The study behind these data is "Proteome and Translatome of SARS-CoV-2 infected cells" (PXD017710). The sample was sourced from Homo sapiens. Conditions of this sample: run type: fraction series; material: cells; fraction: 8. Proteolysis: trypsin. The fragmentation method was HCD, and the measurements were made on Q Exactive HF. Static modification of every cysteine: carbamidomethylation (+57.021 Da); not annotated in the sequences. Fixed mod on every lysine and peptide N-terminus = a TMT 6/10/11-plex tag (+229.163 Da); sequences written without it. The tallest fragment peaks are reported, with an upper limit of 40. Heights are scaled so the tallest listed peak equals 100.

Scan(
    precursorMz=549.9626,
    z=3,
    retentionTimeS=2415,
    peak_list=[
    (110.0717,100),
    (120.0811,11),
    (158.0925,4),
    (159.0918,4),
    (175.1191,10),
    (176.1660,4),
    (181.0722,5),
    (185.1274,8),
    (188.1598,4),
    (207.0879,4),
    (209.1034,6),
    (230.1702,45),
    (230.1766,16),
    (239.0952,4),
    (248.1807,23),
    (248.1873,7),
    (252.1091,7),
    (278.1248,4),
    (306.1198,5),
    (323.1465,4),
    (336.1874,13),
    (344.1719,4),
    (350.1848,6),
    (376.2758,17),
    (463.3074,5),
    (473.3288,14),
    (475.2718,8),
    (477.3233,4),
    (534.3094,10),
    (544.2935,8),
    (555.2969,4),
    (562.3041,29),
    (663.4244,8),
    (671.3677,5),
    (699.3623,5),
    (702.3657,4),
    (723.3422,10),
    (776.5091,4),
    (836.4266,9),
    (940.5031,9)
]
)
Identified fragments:
mz,ion
175.1191,y1
723.3422,y6
836.4266,y7
475.2718,b3
562.3041,b4
699.3623,b5
350.1848,b5++
158.0925,y1-NH3
344.1719,y2-NH3
534.3094,a4
671.3677,a5
110.0717,imm H
159.0918,imm W
230.1702,whole tag
Hits:
1. TGSSHLISTSSWR (98%)
Modifications: only the fixed ones
Monoisotopic mass: 1646.8579 Da
Explained intensity: 55%
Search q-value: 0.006
Protein: Centrosome-associated protein 350 (CEP350, Q5VT06)
Location: 415-427
Protein's organism: Homo sapiens
Stretches of unproven order: T1-S3, S8-W12